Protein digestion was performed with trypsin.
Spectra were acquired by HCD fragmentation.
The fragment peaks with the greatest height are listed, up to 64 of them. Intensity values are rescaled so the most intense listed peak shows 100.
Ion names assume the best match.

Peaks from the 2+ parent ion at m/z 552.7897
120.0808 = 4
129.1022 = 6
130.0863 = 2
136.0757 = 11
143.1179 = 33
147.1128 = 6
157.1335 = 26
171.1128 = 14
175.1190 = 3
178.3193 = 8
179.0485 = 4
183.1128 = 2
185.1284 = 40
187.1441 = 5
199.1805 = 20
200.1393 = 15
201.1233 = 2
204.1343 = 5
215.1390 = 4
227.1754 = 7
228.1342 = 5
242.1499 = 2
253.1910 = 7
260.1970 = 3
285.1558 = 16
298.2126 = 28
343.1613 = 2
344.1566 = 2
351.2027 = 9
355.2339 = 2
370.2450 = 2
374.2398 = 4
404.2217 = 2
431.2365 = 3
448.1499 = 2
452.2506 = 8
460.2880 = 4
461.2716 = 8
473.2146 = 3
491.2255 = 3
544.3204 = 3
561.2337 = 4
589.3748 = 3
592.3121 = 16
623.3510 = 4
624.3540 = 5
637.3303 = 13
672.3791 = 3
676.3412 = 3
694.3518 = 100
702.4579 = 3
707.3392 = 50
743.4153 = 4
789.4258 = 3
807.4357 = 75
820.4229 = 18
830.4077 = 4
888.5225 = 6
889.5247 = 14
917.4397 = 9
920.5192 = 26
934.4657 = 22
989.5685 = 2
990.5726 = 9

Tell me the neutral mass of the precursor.
1103.565 Da; that is (m/z − 1.00728) times 2.

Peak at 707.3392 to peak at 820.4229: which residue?
Spacing 113.0837 -> leucine or isoleucine (L/I), residue mass 113.0841.

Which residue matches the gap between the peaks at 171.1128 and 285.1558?
Gap 114.0430: asparagine (N), residue mass 114.0429.

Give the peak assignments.
y1 +K (147.1128) | y2 +L (260.1970) | y3 +N (374.2398) | y4 +S (461.2716) | y5 +M (592.3121) | y6 +D (707.3392) | y7 +I (820.4229) | y8 +N (934.4657) | b2 +GL (171.1128) | b3 +N (285.1558) | y1-H2O (129.1022) | y1-NH3 (130.0863) | y8-NH3 (917.4397) | a2 (143.1179) | int. NID (343.1613) | int. DMSN (448.1499)

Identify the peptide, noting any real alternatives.
GLNIDMSNLK
How sure: 99%
Likely also present: ALILGGQTFGK [z=2] - b2 (185.1284) | y2 (204.1343) | b3 (298.2126) | y3 (351.2027) | y4 (452.2506) | y6 (637.3303) | y7 (694.3518) | y8 (807.4357) | y9 (920.5192)